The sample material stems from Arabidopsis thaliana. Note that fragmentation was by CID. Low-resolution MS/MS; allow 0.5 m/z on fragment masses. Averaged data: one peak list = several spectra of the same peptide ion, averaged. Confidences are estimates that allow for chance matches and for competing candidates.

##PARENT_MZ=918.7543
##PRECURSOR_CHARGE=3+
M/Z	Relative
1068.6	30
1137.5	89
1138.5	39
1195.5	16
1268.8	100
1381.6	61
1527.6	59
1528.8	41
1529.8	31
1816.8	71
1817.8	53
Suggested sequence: [+304.2054]-EEAC[+57.0215]DDLGGEFC[+57.0215]EPDFQK[+304.2054]
Match confidence: low
Peak identities: 1137.5 b7; 1527.6 b11; 1816.8 b13 +C[+57.0215]E; 1138.5 b7 iso1; 1528.8 b11 iso1; 1817.8 b13 iso1